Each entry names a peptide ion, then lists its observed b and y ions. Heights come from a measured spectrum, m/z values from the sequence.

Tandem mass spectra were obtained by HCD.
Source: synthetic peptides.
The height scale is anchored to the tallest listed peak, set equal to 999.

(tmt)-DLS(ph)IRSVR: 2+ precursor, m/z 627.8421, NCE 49
> 175.119 639 = y1
> 274.187 100 = y2
> 345.197 999 = b1
> 361.219 150 = y3
> 458.281 280 = b2
> 517.320 50 = y4
> 630.405 40 = y5

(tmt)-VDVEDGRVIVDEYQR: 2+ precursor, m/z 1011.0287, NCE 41
> 175.119 659 = y1
> 303.178 80 = y2
> 329.239 220 = b1
> 444.266 829 = b2
> 466.241 370 = y3
> 500.767 70 = b7 2+
> 543.334 180 = b3
> 550.301 20 = b8 2+
> 589.320 10 = y9 2+
> 595.283 999 = y4
> 606.843 40 = b9 2+
> 617.831 440 = y10 2+
> 672.377 180 = b4
> 710.310 120 = y5
> 713.891 180 = b11 2+
> 739.865 10 = y12 2+
> 778.412 50 = b12 2+
> 787.404 420 = b5
> 789.400 220 = y13 2+
> 809.379 110 = y6
> 844.425 50 = b6
> 846.913 10 = y14 2+
> 859.944 20 = b13 2+
> 922.463 110 = y7
> 923.973 30 = b14 2+
> 1000.526 40 = b7
> 1021.531 100 = y8
> 1099.594 20 = b8
> 1234.654 40 = y10
> 1426.774 70 = b11

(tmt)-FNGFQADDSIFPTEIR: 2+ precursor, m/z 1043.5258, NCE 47
> 175.119 999 = y1
> 288.203 689 = y2
> 377.239 420 = b1
> 417.246 50 = y3
> 491.282 430 = b2
> 548.303 490 = b3
> 615.346 180 = y5
> 695.371 290 = b4
> 762.414 60 = y6
> 823.430 200 = b5
> 894.467 60 = b6
> 962.531 180 = y8
> 1009.494 80 = b7
> 1077.557 30 = y9
> 1124.521 100 = b8

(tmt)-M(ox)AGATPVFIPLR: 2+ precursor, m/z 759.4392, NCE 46
> 175.119 999 = y1
> 288.203 50 = y2
> 377.206 100 = b1
> 385.256 609 = y3
> 448.243 30 = b2
> 498.340 130 = y4
> 505.264 60 = b3
> 576.301 90 = b4
> 645.408 100 = y5
> 677.349 180 = b5
> 744.477 30 = y6
> 841.529 559 = y7
> 873.470 40 = b7
> 942.577 50 = y8
> 1013.614 60 = y9
> 1070.636 160 = y10
> 1141.673 240 = y11

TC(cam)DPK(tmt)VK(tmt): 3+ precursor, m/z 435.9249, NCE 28
> 262.086 120 = b2
> 376.276 70 = y1
> 377.113 90 = b3
> 416.215 10 = b5 2+
> 416.805 30 = y3 2+
> 465.331 999 = y4 2+
> 465.749 20 = b6 2+
> 475.344 30 = y2
> 522.845 689 = y5 2+
> 602.860 70 = y6 2+

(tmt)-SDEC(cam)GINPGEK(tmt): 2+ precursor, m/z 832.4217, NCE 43
> 317.202 270 = b1
> 376.276 629 = y1
> 432.229 999 = b2
> 505.318 100 = y2
> 561.272 290 = b3
> 562.340 120 = y3
> 659.393 899 = y4
> 721.302 250 = b4
> 773.435 160 = y5
> 778.324 559 = b5
> 886.520 20 = y6
> 891.408 180 = b6
> 943.541 30 = y7
> 1005.451 260 = b7
> 1103.572 20 = y8
> 1232.614 10 = y9
> 1288.568 10 = b10